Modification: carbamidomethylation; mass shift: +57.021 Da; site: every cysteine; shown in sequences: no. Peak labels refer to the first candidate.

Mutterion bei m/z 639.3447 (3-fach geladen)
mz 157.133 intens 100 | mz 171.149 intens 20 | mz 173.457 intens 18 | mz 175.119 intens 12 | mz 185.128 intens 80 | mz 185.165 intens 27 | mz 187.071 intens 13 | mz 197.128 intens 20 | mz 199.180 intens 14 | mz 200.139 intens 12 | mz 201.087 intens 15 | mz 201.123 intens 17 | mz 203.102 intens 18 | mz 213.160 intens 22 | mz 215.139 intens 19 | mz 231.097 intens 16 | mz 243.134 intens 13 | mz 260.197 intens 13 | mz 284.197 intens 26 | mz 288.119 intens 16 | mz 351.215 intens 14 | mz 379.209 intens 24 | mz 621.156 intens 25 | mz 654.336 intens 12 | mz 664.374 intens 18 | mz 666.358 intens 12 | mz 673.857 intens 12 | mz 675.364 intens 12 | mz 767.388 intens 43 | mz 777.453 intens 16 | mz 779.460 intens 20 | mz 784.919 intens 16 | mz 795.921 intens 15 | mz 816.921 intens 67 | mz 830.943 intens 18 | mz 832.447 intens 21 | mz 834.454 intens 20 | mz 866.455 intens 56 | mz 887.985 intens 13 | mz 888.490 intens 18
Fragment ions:
664.37  y(6)
777.45  y(7)
767.39  y(13)++
816.92  y(14)++
866.46  y(15)++
185.13  b(2)
284.20  b(3)
784.92  y(14)-CH4SO++
834.45  y(15)-CH4SO++
157.13  a(2)
185.17  LV-CO internal
197.13  IT-H2O internal
201.12  TV internal
213.16  LV internal
215.14  IT internal
Top candidate: ALVVDDEFHLIGM[+15.9949]ITVK - 90%
Calculated mass: 1915.0125 Da | Precursor error: -0.1 ppm | Share of listed intensity explained: 58% | Cleavages seen: 5 of 16 | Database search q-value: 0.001 | Taxon: Escherichia coli | Precursor neutral mass: 1915.012 Da

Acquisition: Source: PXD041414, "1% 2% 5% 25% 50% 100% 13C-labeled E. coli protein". The sample analysed here came from Escherichia coli. The sample: material: cells; medium: M9 minimal medium with glucose; extract: TCA-acetone protein extract, FASP tryptic digest; treatment: 13C-glucose labelling; dose: 5% 13C atom abundance. Digestion of the proteins employed trypsin. Peptides were fragmented with HCD and the spectra were recorded on Orbitrap Fusion.